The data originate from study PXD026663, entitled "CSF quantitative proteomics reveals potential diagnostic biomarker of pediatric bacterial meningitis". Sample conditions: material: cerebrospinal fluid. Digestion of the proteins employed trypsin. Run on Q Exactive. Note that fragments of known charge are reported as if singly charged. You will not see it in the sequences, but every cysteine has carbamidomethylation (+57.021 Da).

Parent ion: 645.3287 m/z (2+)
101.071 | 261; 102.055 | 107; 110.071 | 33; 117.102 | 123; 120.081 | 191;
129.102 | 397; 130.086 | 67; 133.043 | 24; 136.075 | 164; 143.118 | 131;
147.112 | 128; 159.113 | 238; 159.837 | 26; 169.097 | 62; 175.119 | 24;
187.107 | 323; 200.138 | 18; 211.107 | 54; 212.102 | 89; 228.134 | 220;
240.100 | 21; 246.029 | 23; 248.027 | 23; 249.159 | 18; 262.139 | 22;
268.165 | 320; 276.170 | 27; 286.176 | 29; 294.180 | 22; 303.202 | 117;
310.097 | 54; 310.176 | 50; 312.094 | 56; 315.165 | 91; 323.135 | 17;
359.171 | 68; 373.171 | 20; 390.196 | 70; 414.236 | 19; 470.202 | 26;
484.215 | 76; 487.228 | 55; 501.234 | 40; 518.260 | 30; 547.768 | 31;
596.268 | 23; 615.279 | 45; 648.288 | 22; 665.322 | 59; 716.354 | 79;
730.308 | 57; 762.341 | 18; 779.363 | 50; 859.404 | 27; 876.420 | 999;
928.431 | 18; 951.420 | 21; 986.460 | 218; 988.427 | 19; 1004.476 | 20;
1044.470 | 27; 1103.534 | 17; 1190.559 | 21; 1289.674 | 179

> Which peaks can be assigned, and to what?
y1 = 147.112, y2 = 262.139, y3 = 390.196, y4 = 518.260, y5 = 665.322, y6 = 779.363, y7 = 876.420, y8 = 1004.476, y9 = 1103.534, y10 = 1190.559, b2 = 187.107, b3 = 286.176, b4 = 414.236, y1-H2O = 129.102, y1-NH3 = 130.086, y3-NH3 = 373.171, y4-NH3 = 501.234, y5-NH3 = 648.288, y6-NH3 = 762.341, y8-H2O = 986.460, b2-H2O = 169.097, b3-H2O = 268.165, a2 = 159.113, int(VQ-CO) = 200.138, int(PN) = 212.102, int(VQ) = 228.134, int(SVQ) = 315.165, int(PNF) = 359.171, int(QPNF) = 487.228, int(PNFQQD) = 730.308, imm Q = 101.071, imm F = 120.081

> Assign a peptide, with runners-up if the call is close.
VSVQPNFQQDK, probability 99%